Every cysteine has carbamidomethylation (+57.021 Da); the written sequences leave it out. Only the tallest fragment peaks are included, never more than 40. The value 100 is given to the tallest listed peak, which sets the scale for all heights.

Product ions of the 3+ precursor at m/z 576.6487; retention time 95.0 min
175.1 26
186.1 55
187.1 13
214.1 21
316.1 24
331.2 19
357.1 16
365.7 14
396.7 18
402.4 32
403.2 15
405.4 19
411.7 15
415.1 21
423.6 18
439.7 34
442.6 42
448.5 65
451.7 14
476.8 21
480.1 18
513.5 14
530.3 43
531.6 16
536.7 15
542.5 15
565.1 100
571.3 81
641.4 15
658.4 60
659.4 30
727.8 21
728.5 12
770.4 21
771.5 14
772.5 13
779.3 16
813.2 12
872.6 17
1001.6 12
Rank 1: NVSDLVVETLQQAGVR - 99%
Monoisotopic mass: 1726.9214 Da
Precursor error: +1.7 ppm
Observed mass: 1726.924 Da
Residues whose order the peaks leave open: N1-V2, S3-V7, T9-L10, G14-V15
Annotation:
* 175.1 = y1
* 331.2 = y3
* 402.4 = y4
* 530.3 = y5
* 658.4 = y6
* 872.6 = y8
* 1001.6 = y9
* 214.1 = b2
* 641.4 = y6-NH3
* 186.1 = a2
* 659.4 = y6 13C

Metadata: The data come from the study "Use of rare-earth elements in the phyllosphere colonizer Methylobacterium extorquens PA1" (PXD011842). The sample originates from Methylorubrum extorquens PA1. Experimental condition: strain: PA1; material: bacterial cells; setting: in planta (Arabidopsis thaliana phyllosphere). Proteins were subjected to digestion with trypsin. Data were collected with HCD fragmentation on Orbitrap Fusion. Fragment masses are of low resolution, good to about 0.5 m/z.